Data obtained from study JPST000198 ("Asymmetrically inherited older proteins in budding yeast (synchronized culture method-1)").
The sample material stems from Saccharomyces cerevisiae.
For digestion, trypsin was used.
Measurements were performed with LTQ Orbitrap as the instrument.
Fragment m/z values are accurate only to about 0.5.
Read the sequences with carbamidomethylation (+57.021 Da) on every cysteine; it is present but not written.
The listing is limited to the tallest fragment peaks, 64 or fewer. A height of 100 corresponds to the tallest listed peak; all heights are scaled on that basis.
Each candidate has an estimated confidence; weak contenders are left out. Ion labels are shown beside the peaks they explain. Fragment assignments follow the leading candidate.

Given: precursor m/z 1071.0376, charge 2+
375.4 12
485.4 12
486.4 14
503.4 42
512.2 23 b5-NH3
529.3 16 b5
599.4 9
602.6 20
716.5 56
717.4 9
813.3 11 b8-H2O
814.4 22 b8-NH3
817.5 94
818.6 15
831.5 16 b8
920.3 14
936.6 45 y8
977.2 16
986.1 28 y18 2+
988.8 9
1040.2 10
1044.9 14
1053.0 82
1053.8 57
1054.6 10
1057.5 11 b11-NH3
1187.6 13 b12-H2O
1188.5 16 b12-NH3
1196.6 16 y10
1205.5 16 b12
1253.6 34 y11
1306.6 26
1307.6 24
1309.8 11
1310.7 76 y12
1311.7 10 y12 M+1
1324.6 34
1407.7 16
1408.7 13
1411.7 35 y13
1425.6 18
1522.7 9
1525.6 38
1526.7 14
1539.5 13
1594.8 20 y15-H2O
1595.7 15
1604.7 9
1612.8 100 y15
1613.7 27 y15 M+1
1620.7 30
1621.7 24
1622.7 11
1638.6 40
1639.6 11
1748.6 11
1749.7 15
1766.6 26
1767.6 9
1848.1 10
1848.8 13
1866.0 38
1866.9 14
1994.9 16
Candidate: GIMNISNTGGEMLTNVQVEK(+6.02)
Confidence: good, 90%
Mods: a heavy SILAC label on K20; Monoisotopic mass: 2140.0600 Da; Precursor mass error: +0.3 ppm; Share of listed intensity explained: 35%; Organism: Saccharomyces cerevisiae; Neutral mass: 2140.061 Da